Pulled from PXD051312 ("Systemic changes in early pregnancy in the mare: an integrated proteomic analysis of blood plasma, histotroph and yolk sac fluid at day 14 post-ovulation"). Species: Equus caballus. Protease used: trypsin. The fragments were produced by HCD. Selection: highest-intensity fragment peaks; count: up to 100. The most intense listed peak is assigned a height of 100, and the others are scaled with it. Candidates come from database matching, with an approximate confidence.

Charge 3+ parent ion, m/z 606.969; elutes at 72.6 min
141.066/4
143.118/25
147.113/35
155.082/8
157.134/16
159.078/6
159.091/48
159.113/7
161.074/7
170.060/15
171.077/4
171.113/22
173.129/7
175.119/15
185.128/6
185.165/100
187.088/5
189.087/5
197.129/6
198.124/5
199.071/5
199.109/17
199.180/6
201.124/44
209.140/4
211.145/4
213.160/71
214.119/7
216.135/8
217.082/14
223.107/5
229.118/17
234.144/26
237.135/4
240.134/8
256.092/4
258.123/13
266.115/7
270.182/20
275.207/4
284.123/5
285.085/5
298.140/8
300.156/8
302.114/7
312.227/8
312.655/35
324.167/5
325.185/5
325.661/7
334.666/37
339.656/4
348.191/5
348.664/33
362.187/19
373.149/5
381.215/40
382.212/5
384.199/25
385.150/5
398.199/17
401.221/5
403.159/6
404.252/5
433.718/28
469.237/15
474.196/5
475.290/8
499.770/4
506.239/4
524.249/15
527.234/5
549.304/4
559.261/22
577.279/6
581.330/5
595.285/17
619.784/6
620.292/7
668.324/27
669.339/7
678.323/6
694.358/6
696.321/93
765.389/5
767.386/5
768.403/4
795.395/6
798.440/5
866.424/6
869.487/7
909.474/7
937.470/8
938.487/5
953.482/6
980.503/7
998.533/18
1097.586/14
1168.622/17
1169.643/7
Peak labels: 147.11 (y1 +K), 234.14 (y2 +S), 381.22 (y3 +F), 581.33 (y5 +TV), 953.48 (y8 +AWD), 559.26 (b4), 696.32 (b5 +H), 348.66 (b5^2), 795.40 (b6 +V), 398.20 (b6^2), 866.42 (b7 +A), 433.72 (b7^2), 937.47 (b8 +A), 469.24 (b8^2), 619.78 (b10^2 +WD), 216.14 (y2-H2O), 678.32 (b5-H2O), 339.66 (b5-H2O^2), 668.32 (a5), 909.47 (a8), 348.19 (int TVF), 373.15 (int AWD), 385.15 (int WDT-H2O), 403.16 (int WDT), 474.20 (int AWDT), 159.09 (W immonium)
Peptide matches: {"TWRDHVAAWDTVFSK": "99%"}
Explained intensity: 35%
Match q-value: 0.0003
Source protein: Cholesterol side-chain cleavage enzyme, mitochondrial (CYP11A1, O46515)
Residues: 262-276
Taxon: Equus caballus
Order not shown by the fragments: T1-D4, W9-D10, T11-V12